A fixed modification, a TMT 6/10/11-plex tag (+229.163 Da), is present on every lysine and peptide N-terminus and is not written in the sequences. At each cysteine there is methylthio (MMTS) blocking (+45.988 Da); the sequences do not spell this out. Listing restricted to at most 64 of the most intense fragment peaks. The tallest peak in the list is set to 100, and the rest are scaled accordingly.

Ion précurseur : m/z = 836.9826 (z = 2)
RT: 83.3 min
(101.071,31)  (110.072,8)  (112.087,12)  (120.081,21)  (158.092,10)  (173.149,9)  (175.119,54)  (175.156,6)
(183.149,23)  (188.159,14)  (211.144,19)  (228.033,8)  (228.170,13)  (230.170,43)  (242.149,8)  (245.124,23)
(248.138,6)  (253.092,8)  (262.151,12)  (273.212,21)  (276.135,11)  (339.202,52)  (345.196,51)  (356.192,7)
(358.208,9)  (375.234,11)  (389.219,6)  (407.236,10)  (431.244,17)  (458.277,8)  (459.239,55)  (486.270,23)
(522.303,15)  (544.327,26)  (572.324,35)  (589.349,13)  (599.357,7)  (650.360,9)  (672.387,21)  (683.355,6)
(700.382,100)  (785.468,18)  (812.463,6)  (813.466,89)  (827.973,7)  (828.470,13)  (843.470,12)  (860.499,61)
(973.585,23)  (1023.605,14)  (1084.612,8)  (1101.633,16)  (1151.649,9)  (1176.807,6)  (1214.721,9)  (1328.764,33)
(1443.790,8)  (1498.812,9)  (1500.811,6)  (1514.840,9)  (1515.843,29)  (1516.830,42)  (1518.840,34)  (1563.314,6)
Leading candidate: DNLQLPLQFLSR
Chance of being right: 99%
Also possible: -
Mods: only the fixed ones
Chemical formula: C73[13C]4H126N19[15N]O21
Monoisotopic mass: 1671.9511 Da
Explained intensity: 79%
Bond coverage: 10 of 11
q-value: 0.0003
Residues the ladder does not order: P6-L7
Fragment assignments: y1 at 175.119, y2 at 262.151, y3 at 375.234, y4 at 522.303, y5 at 650.360, y7 at 860.499, y8 at 973.585, y9 at 1101.633, y10 at 1214.721, y11 at 1328.764, b1 at 345.196, b2 at 459.239, b3 at 572.324, b4 at 700.382, b5 at 813.466, b7 at 1023.605, b8 at 1151.649, y1-17 at 158.092, y2-17 at 245.124, y3-17 at 358.208, y7-17 at 843.470, y9-17 at 1084.612, y10-17^2 at 599.357, b4-17 at 683.355, a2 at 431.244, a3 at 544.327, a4 at 672.387, a5 at 785.468, p-18^2 at 827.973, p-17^2 at 828.470, LP-28 internal at 183.149, LP internal at 211.144, LQ internal at 242.149, QF-28 internal at 248.138, QF internal at 276.135, QLP internal at 339.202, NLQ internal at 356.192, LQF internal at 389.219, PLQF internal at 486.270, immonium Q at 101.071, immonium R-17 at 112.087, immonium F at 120.081, whole tag at 230.170

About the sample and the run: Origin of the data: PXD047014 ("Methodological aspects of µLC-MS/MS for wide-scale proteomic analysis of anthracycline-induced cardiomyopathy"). The sample was sourced from Oryctolagus cuniculus. Sample details: strain: New Zealand White; material: left ventricular myocardium; tmt channels: daunorubicin-treated and saline control, 3 animals each. Digestion was done with trypsin. Run on Q Exactive, fragmented with HCD.